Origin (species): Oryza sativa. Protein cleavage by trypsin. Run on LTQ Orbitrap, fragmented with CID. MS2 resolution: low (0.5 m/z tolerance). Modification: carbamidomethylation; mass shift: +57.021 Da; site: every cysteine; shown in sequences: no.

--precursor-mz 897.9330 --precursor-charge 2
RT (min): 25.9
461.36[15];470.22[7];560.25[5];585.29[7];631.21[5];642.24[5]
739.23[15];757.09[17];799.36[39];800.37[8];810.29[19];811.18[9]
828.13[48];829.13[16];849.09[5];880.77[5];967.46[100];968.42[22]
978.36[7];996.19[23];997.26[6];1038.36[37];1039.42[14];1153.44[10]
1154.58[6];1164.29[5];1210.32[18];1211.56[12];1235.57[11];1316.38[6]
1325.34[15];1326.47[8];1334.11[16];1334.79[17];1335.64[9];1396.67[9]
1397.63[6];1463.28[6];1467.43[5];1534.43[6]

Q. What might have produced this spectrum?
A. GGAAAAADGDAPAPAAVEANK
Match probability: 0.99

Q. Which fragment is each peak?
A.
461.36: y4
470.22: b7
560.25: y5
585.29: b8
631.21: y6
642.24: b9
739.23: b10-H2O
757.09: b10
799.36: y8
800.37: y8 isotope
810.29: b11-H2O
811.18: b11-H2O isotope
828.13: b11
829.13: b11 isotope
967.46: y10
968.42: y10 isotope
978.36: b13-H2O
996.19: b13
997.26: b13 isotope
1038.36: y11
1039.42: y11 isotope
1153.44: y12
1154.58: y12 isotope
1164.29: b15
1210.32: y13
1235.57: b16
1316.38: b17-H2O
1325.34: y14
1326.47: y14 isotope
1396.67: y15
1397.63: y15 isotope
1467.43: y16
1534.43: b19

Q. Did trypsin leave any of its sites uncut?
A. The peptide contains none.

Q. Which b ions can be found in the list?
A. b7, b8, b9, b10, b11, b13, b15, b16 and b19.

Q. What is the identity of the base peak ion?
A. The ion y10 gives the peak at m/z 967.46; it corresponds to the last 10 residues (PAPAAVEANK), charge 1+.

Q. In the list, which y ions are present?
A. y4, y5, y6, y8, y10, y11, y12, y13, y14, y15 and y16.